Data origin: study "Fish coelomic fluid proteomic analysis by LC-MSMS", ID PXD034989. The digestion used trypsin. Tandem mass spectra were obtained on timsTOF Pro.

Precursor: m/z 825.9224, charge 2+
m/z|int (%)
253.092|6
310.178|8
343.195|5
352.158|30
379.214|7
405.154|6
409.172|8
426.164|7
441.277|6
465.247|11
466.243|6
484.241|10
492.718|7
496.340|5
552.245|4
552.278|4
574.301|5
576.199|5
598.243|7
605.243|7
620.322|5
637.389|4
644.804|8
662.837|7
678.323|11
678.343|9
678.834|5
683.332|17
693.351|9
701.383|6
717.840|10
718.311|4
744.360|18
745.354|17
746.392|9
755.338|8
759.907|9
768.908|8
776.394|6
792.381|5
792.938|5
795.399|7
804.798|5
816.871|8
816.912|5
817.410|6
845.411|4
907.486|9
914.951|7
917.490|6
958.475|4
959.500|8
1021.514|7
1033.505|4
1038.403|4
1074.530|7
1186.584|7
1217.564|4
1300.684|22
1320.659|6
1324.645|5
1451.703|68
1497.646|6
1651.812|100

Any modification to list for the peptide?
No, none to report.

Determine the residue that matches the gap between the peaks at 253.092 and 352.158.
The residue mass of valine (V) is 99.068, which matches the gap of 99.066.

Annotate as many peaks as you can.
310.178 → y2 +YK
484.241 → y4 +SS
744.360 → y6 +PY
958.475 → y8 +TL
1186.584 → y10 +LD
253.092 → b2 +DH
352.158 → b3 +V
465.247 → b4 +L
693.351 → b6 +LD
907.486 → b8 +TL
759.907 → y13-NH3^2
776.394 → b7-H2O
816.912 → p-H2O^2
817.410 → p-NH3^2

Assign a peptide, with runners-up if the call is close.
{"DHVLLDTLPYSSYK": "99%"}

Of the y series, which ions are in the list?
y2, y4, y6, y8 and y10.

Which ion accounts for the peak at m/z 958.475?
m/z: 958.475 | Ion: y8 | Description: the last 8 residues (TLPYSSYK), charge 1+

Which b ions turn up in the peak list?
b2, b3, b4, b6 and b8.

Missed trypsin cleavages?
It has none.